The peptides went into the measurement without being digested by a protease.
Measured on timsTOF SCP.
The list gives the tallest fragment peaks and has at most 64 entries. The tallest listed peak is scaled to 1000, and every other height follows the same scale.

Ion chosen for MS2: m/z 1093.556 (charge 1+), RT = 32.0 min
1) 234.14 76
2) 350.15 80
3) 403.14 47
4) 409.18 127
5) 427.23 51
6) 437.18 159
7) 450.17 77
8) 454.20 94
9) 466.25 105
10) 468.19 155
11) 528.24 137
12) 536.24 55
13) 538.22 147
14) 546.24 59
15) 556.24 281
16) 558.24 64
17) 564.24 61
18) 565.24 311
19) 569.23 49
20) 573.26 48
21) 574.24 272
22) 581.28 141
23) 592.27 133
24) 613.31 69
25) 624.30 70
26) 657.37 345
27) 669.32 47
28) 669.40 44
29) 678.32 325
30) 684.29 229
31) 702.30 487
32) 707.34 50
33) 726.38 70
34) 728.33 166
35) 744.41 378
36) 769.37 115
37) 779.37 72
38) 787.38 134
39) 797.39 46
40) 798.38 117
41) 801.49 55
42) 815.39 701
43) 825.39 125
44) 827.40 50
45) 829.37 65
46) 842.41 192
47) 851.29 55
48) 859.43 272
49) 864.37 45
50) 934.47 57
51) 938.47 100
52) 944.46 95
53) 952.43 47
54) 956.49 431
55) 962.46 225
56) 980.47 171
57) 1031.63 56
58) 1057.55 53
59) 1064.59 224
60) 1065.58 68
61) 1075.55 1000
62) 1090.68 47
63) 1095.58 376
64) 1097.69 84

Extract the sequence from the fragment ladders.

The precursor ion (m/z 1093.556, charge 1+) has a neutral mass of 1092.549 Da.

y ladder as read from the C-terminus, with water plus a proton (19.018) as the base:
y ion 657.37: +638.35 = an unread stretch
y ion 744.41: +87.04 = S
y ion 859.43: +115.02 = D
y ion 956.49: +97.06 = P
Remaining mass between the last y ion and MH+: 137.07 = H

From a start of one proton (1.007), the b ions read from the N-terminal end:
b ion 350.15: +349.14 = a gap that could be W + Y
b ion 437.18: +87.03 = S
b ion 574.24: +137.06 = H
b ion 702.30: +128.06 = Q
b ion 815.39: +113.09 = L/I
b ion 962.46: +147.07 = F
From the last b ion to the whole peptide (MH+ - H2O): 113.09 = L/I

The matched sequence, HPDSHQLFI, has a theoretical mass of 1092.535 Da. These steps cannot tell L from I.

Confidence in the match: 0.99
Matched peaks:
1075.55  p-H2O
815.39  b(7)
702.30  b(6)
956.49  y(8)
744.41  y(6)
657.37  y(5)
678.32  internal-PDSHQL
565.24  internal-PDSHQ
556.24  b(5)-H2O
574.24  b(5)
859.43  y(7)
684.29  b(6)-H2O
962.46  b(8)
842.41  y(7)-NH3
437.18  b(4)
468.19  internal-DSHQ
787.38  a(7)
409.18  a(4)
798.38  b(7)-NH3
466.25  internal-SHQL
938.47  y(8)-H2O
944.46  b(8)-H2O
350.15  b(3)
726.38  y(6)-H2O
546.24  a(5)
797.39  b(7)-H2O